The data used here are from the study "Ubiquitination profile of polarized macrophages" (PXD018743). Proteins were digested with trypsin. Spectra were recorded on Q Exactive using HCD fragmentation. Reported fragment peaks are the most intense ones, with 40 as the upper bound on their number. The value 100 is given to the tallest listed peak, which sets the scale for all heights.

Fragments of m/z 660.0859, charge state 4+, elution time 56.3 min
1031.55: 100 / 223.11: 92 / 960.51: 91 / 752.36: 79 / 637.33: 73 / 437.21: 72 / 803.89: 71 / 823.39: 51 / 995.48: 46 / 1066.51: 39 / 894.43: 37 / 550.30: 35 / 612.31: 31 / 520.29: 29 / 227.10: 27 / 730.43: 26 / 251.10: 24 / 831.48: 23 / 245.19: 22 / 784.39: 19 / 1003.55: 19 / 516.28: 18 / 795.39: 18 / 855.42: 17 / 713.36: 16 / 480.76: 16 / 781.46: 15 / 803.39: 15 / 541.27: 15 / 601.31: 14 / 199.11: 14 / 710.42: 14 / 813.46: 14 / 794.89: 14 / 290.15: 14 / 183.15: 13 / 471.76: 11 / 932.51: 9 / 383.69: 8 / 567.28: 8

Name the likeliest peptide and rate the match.
SYLRPITEAPSNK(+114.04)ATAADSLFDR
Probability correct: 0.99

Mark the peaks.
- a2, 223.11
- b2, 251.10
- y2, 290.15
- y3, 437.21
- b8-H2O++, 471.76
- b8++, 480.76
- b9++, 516.28
- b4, 520.29
- int(PSNK(+114.04)), 541.27
- y4, 550.30
- int(PSNK(+114.04)A), 612.31
- y5, 637.33
- int(PSNK(+114.04)AT), 713.36
- b6, 730.43
- y6, 752.36
- y14-H2O++, 794.89
- y14-NH3++, 795.39
- y14++, 803.89
- b7-H2O, 813.46
- y7, 823.39
- b7, 831.48
- y8, 894.43
- b8, 960.51
- y9, 995.48
- a9, 1003.55
- b9, 1031.55
- y10, 1066.51

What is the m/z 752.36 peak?
m/z 752.36 is y6: the last 6 residues (DSLFDR), charge 1+.